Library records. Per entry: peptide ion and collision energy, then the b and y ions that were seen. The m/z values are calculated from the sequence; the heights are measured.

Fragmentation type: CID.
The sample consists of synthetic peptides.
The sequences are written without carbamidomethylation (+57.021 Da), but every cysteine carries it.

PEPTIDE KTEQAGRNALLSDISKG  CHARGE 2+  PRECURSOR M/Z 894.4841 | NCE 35
291.166 4 "y3", 359.193 1 "b3", 404.250 17 "y4", 443.230 2 "b8²⁺", 452.261 4 "y9²⁺"
478.749 5 "b9²⁺", 487.251 3 "b4", 509.282 4 "y10²⁺", 519.277 5 "y5", 535.291 10 "b10²⁺"
558.288 5 "b5", 587.333 8 "y11²⁺", 606.309 32 "y6", 615.310 14 "b6", 635.349 6 "b12²⁺"
651.362 35 "y13²⁺", 692.863 52 "b13²⁺", 715.392 3 "y14²⁺", 719.393 24 "y7", 749.405 40 "b14²⁺"
771.411 12 "b7", 779.913 19 "y15²⁺", 792.921 43 "b15²⁺", 830.437 100 "y16²⁺", 832.477 16 "y8"
856.968 91 "b16²⁺", 885.454 84 "b8", 903.515 2 "y9", 956.491 16 "b9", 1017.557 1 "y10"
1069.575 30 "b10", 1182.659 40 "b11", 1230.680 7 "y12", 1269.691 20 "b12", 1301.717 1 "y13"
1384.718 45 "b13", 1429.776 2 "y14", 1497.802 23 "b14", 1584.834 7 "b15"

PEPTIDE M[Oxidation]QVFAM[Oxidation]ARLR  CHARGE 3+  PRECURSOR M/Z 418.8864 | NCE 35
175.119 1 "y1", 222.656 1 "y3²⁺", 258.174 3 "y4²⁺", 276.101 14 "b2", 288.203 1 "y2"
331.692 5 "y5²⁺", 367.211 12 "y6²⁺", 375.170 10 "b3", 440.745 80 "y7²⁺", 444.304 1 "y3"
484.228 1 "b8²⁺", 490.279 100 "y8²⁺", 515.341 1 "y4", 522.238 2 "b4", 540.770 1 "b9²⁺"
554.308 12 "y9²⁺", 593.275 1 "b5", 662.377 1 "y5", 740.311 1 "b6", 880.482 1 "y7"

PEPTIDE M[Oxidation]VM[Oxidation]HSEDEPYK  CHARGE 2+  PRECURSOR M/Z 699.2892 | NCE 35
247.111 4 "b2", 310.176 6 "y2", 394.146 7 "b3", 407.229 43 "y3", 496.178 1 "b8²⁺"
502.720 7 "y8²⁺", 531.205 8 "b4", 536.271 77 "y4", 544.705 9 "b9²⁺", 576.237 19 "y9²⁺"
618.237 5 "b5", 625.772 8 "y10²⁺", 626.236 8 "b10²⁺", 651.298 16 "y5", 747.280 7 "b6"
780.341 10 "y6", 862.307 100 "b7", 867.373 28 "y7", 991.350 44 "b8", 1004.432 28 "y8"
1088.402 4 "b9", 1151.467 17 "y9", 1250.536 1 "y10", 1251.466 12 "b10"

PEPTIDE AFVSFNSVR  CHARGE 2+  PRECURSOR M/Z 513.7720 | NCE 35
175.119 3 "y1", 219.113 52 "b2", 274.187 5 "y2", 311.669 1 "y5²⁺", 318.181 31 "b3"
355.185 1 "y6²⁺", 361.219 7 "y3", 404.719 48 "y7²⁺", 405.213 48 "b4", 475.262 20 "y4"
478.253 4 "y8²⁺", 552.282 6 "b5", 622.331 25 "y5", 666.325 4 "b6", 709.363 100 "y6"
753.357 2 "b7", 808.431 88 "y7", 852.425 4 "b8", 955.500 1 "y8"

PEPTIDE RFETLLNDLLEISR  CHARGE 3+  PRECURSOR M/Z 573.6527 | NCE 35
175.119 3 "y1", 262.151 15 "y2", 304.177 1 "b2", 309.184 5 "y5²⁺", 324.179 1 "b5²⁺"
365.727 3 "y6²⁺", 375.235 30 "y3", 380.721 5 "b6²⁺", 423.240 3 "y7²⁺", 433.219 2 "b3"
437.743 8 "b7²⁺", 480.261 9 "y8²⁺", 495.256 29 "b8²⁺", 504.278 77 "y4", 534.267 4 "b4"
536.803 11 "y9²⁺", 551.798 100 "b9²⁺", 593.346 1 "y10²⁺", 608.340 50 "b10²⁺", 617.362 79 "y5"
643.869 1 "y11²⁺", 647.351 17 "b5", 672.862 59 "b11²⁺", 708.391 1 "y12²⁺", 729.404 43 "b12²⁺"
730.446 16 "y6", 760.435 15 "b6", 772.920 20 "b13²⁺", 845.473 7 "y7", 874.478 3 "b7"
959.516 7 "y8", 989.505 20 "b8", 1072.600 1 "y9", 1102.589 10 "b9", 1215.673 1 "b10"
1344.716 1 "b11"

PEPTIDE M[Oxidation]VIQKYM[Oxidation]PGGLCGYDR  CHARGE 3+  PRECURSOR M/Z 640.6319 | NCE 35
227.108 4 "y3²⁺", 247.111 10 "b2", 290.146 3 "y2", 335.634 8 "y5²⁺", 360.195 13 "b3"
390.210 1 "b6²⁺", 392.176 6 "y6²⁺", 453.209 5 "y3", 463.727 34 "b7²⁺", 488.254 8 "b4"
497.724 94 "y9²⁺", 510.231 24 "y4", 512.254 29 "b8²⁺", 540.764 22 "b9²⁺", 569.275 36 "b10²⁺"
571.242 20 "y10²⁺", 616.349 7 "b5", 625.817 44 "b11²⁺", 652.774 2 "y11²⁺", 670.261 27 "y5"
705.833 9 "b12²⁺", 716.821 27 "y12²⁺", 734.343 6 "b13²⁺", 779.412 8 "b6", 780.850 27 "y13²⁺"
783.345 11 "y6", 815.875 5 "b14²⁺", 837.392 100 "y14²⁺", 840.367 30 "y7", 873.388 3 "b15²⁺"
886.927 9 "y15²⁺", 897.388 6 "y8", 926.447 31 "b7", 994.441 54 "y9", 1023.500 2 "b8"
1080.522 2 "b9", 1137.543 1 "b10", 1141.476 1 "y10", 1250.627 2 "b11", 1432.635 1 "y12"

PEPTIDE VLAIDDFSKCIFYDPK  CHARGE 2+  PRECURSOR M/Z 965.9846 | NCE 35
284.197 2 "b3", 359.193 2 "y3", 397.281 1 "b4", 495.269 1 "b9²⁺", 512.308 3 "b5"
522.256 2 "y4", 575.284 1 "b10²⁺", 579.287 1 "y9²⁺", 627.335 2 "b6", 669.324 9 "y5"
705.360 1 "b12²⁺", 710.334 3 "y11²⁺", 774.403 3 "b7", 782.408 5 "y6", 824.390 11 "y13²⁺"
844.405 2 "b14²⁺", 859.908 20 "y14²⁺", 861.435 5 "b8", 892.932 2 "b15²⁺", 916.450 7 "y15²⁺"
942.439 11 "y7", 989.530 3 "b9", 1070.534 6 "y8", 1149.561 5 "b10", 1157.566 6 "y9"
1262.645 9 "b11", 1304.634 7 "y10", 1409.713 5 "b12", 1419.661 7 "y11", 1534.688 8 "y12"
1572.777 5 "b13", 1647.772 1 "y13", 1687.804 100 "b14", 1718.809 1 "y14", 1784.856 1 "b15"

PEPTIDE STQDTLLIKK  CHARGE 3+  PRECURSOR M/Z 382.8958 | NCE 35
138.108 1 "y2²⁺", 147.113 2 "y1", 189.087 11 "b2", 194.650 1 "y3²⁺", 251.192 10 "y4²⁺"
275.208 3 "y2", 307.734 1 "y5²⁺", 317.146 1 "b3", 358.257 18 "y6²⁺", 388.292 12 "y3"
415.771 15 "y7²⁺", 432.173 1 "b4", 479.800 100 "y8²⁺", 501.376 22 "y4", 530.324 13 "y9²⁺"
533.220 2 "b5", 614.460 1 "y5", 646.304 1 "b6", 715.508 1 "y6", 759.388 1 "b7"
830.535 1 "y7", 872.472 1 "b8", 958.593 1 "y8"

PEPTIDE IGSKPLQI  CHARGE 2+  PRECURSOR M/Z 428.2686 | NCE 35
132.102 10 "y1", 171.113 9 "b2", 242.150 5 "b5²⁺", 258.145 1 "b3", 260.160 4 "y2"
298.692 2 "b6²⁺", 299.700 1 "y5²⁺", 343.216 1 "y6²⁺", 362.721 100 "b7²⁺", 371.727 5 "y7²⁺"
373.245 1 "y3", 386.240 6 "b4", 470.297 8 "y4", 483.293 1 "b5", 596.377 14 "b6"
598.392 2 "y5", 685.424 21 "y6", 724.435 60 "b7", 742.446 21 "y7"

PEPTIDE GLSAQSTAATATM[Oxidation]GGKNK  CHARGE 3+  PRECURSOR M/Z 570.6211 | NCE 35
171.113 2 "b2", 195.129 1 "y3²⁺", 252.150 1 "y5²⁺", 258.145 2 "b3", 261.156 1 "y2"
329.182 1 "b4", 376.192 1 "y7²⁺", 389.251 1 "y3", 411.711 1 "y8²⁺", 446.272 1 "y4"
457.241 2 "b5", 462.234 1 "y9²⁺", 497.753 1 "y10²⁺", 503.294 1 "y5", 533.271 2 "y11²⁺"
544.273 2 "b6", 583.795 3 "y12²⁺", 627.311 22 "y13²⁺", 645.320 1 "b7", 650.329 1 "y6"
691.341 32 "y14²⁺", 716.357 1 "b8", 725.354 1 "b16²⁺", 726.859 18 "y15²⁺", 751.377 3 "y7"
770.375 100 "y16²⁺", 782.375 1 "b17²⁺", 787.394 1 "b9", 822.414 1 "y8", 888.442 1 "b10"
923.461 1 "y9", 959.479 1 "b11", 994.499 1 "y10"

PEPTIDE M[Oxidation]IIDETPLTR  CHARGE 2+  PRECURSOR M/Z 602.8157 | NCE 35
175.119 1 "y1", 261.127 32 "b2", 276.167 4 "y2", 294.179 1 "y5²⁺", 374.211 61 "b3"
389.251 1 "y3", 472.756 2 "y8²⁺", 486.303 57 "y4", 489.238 14 "b4", 529.298 1 "y9²⁺"
587.351 36 "y5", 618.280 10 "b5", 716.394 22 "y6", 719.328 17 "b6", 816.381 1 "b7"
831.421 100 "y7", 929.465 2 "b8", 944.505 95 "y8", 1030.513 3 "b9", 1057.589 2 "y9"

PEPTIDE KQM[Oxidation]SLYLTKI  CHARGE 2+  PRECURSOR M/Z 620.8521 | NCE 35
257.161 2 "b2", 260.197 21 "y2", 319.200 1 "y5²⁺", 361.245 21 "y3", 384.191 1 "b6²⁺"
404.196 3 "b3", 419.258 1 "y7²⁺", 474.329 17 "y4", 491.228 10 "b4", 491.257 10 "b8²⁺"
492.775 1 "y8²⁺", 555.305 10 "b9²⁺", 556.805 22 "y9²⁺", 604.312 22 "b5", 637.392 15 "y5"
750.476 7 "y6", 767.376 26 "b6", 837.508 9 "y7", 880.460 68 "b7", 981.507 100 "b8"
984.543 13 "y8", 1109.602 6 "b9", 1112.602 20 "y9"